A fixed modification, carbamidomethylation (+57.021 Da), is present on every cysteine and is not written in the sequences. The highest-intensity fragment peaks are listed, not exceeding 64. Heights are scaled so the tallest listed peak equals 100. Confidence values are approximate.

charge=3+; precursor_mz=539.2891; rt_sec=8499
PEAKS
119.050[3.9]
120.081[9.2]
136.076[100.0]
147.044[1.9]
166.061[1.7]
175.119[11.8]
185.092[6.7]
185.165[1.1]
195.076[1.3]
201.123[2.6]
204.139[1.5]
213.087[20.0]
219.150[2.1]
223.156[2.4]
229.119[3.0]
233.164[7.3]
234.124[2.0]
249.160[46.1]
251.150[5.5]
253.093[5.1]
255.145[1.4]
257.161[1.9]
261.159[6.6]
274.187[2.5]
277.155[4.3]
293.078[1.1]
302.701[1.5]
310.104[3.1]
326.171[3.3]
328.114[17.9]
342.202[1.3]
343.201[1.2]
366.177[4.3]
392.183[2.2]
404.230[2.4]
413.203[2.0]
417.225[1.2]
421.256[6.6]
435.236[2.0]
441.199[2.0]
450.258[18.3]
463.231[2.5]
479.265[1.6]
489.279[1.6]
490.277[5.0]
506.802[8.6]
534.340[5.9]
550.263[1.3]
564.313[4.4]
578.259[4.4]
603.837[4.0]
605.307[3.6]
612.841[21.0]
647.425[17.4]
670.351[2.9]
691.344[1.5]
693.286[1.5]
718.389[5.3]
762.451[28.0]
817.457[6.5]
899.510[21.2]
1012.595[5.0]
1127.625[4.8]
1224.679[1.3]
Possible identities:
- YIDPDLHDLLFVR (prob. 0.99)
Mods: none; Calculated monoisotopic mass: 1614.8406 Da; Precursor error: +3.0 ppm; Bonds covered: 11 of 12; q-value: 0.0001; Measured neutral mass: 1614.845 Da
Interpreted peaks: {"136.076": "imm. Y", "249.160": "a2", "762.451": "y6", "899.510": "y7", "612.841": "y10^2", "213.087": "internal-DP", "450.258": "y7^2", "328.114": "internal-DPD", "647.425": "y5", "175.119": "y1", "120.081": "imm. F", "506.802": "y8^2", "233.164": "internal-LF-CO", "185.092": "internal-DP-CO", "261.159": "internal-LF", "421.256": "y3", "534.340": "y4", "251.150": "internal-LH", "718.389": "y12-NH3^2", "253.093": "internal-HD", "1012.595": "y8", "1127.625": "y9", "564.313": "y9^2", "578.259": "internal-PDLHD", "366.177": "internal-DLH", "277.155": "b2", "603.837": "y10-H2O^2", "326.171": "internal-IDP", "229.119": "internal-ID", "670.351": "y11^2", "201.123": "internal-ID-CO", "274.187": "y2", "463.231": "internal-PDLH", "223.156": "internal-LH-CO", "404.230": "y3-NH3", "392.183": "b3", "441.199": "internal-IDPD", "257.161": "y2-NH3", "691.344": "internal-PDLHDL", "1224.679": "y10", "342.202": "internal-DLL"}

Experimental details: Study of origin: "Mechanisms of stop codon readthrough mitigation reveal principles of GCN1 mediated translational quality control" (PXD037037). Species in the dataset: Caenorhabditis elegans and Homo sapiens. Proteins were proteolysed with trypsin. Instrument and fragmentation method: Q Exactive HF, HCD.